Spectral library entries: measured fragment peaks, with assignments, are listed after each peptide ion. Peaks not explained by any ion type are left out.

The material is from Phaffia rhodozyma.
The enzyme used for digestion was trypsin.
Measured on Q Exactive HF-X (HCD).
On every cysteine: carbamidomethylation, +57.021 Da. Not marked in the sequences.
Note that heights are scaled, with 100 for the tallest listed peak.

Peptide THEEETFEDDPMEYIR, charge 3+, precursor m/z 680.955
110.07 7 immonium H
120.08 99 immonium F
136.08 28 immonium Y
175.12 38 y1
221.13 7 int. TF-CO
239.11 24 b2
249.12 11 int. TF
277.12 12 int. FE
288.20 12 y2
358.14 6 int. PME
368.16 14 b3
404.70 62 y6^2
451.27 20 y3
497.20 11 b4
580.31 35 y4
608.23 7 b5-H2O
626.24 21 b5
709.28 30 b6-H2O
711.35 33 y5
727.29 34 b6
808.40 100 y6
856.34 16 b7-H2O
874.36 16 b7
923.43 9 y7
1038.45 22 y8
1167.49 6 y9
1233.45 10 b10
How sure: 0.99

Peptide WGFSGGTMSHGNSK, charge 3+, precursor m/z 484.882
110.07 30 immonium H
120.08 83 immonium F
129.10 36 y1-H2O
130.09 18 y1-NH3
147.11 34 y1
159.09 100 immonium W
234.14 12 y2
244.11 17 b2
271.64 15 y5^2
292.13 11 int. GFS
405.21 32 y4
459.71 10 y9^2
479.21 14 prec-NH3^3
479.54 16 prec-NH3^3 iso1
488.22 26 y10^2
522.73 18 y11-H2O^2
531.73 39 y11^2
542.27 20 y5
629.30 39 y6
633.78 10 y13^2
760.34 19 y7
975.43 16 y10
1062.46 21 y11
How sure: 0.99

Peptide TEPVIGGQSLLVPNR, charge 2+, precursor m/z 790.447
169.13 54 int. PV-CO
175.12 17 y1
197.13 67 int. PV
203.10 16 a2
231.10 24 b2
310.21 16 int. PVI
328.15 13 b3
386.21 100 y3
427.22 14 b4
485.28 22 y4
598.36 13 y5
675.40 32 y13^2
711.45 10 y6
798.48 15 y7
926.54 7 y8
983.56 15 y9
1040.58 71 y10
1153.67 47 y11
1177.64 6 b12-NH3
1349.79 16 y13
How sure: 0.99